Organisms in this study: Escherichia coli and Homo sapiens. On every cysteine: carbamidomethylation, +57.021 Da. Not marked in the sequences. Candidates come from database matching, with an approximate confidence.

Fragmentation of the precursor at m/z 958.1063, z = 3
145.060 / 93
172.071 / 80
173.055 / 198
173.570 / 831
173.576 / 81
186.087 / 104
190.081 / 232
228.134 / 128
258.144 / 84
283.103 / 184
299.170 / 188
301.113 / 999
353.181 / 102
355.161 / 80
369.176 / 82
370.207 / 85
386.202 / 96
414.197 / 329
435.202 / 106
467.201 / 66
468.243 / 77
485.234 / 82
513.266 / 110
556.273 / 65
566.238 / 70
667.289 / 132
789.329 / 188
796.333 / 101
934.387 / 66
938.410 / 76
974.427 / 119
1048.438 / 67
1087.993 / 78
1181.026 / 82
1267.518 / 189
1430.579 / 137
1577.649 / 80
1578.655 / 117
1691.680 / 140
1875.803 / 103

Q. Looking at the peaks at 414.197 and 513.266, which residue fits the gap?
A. Observed 99.069, residue mass 99.068, matched to valine (V).

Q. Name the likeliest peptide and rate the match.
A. DGQIVDANLAALNFYGYNHETMCQK (secure)

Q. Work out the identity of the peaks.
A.
a2	145.06
b2	173.06
int GQ	186.09
int NL	228.13
y2-NH3	258.14
b3-H2O	283.10
int GQI	299.17
b3	301.11
int ANLA	370.21
a4	386.20
b4	414.20
y3	435.20
y7++	467.20
b5	513.27
y4	566.24
y5	667.29
y12++	789.33
y6	796.33
y15++	938.41
y10	1267.52
y11	1430.58
y12	1577.65
y12 iso1	1578.66
y13	1691.68
y15	1875.80

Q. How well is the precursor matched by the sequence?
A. The mass error is +0.5 ppm, as the calculated m/z is 958.1058.

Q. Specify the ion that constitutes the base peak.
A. For m/z 301.113, the assignment is b3: the first 3 residues (DGQ), charge 1+.

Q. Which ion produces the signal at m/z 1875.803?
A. That's y15 at m/z 1875.803, in other words the last 15 residues (ALNFYGYNHETMCQK), charge 1+.

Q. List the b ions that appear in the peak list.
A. b2, b3, b4 and b5.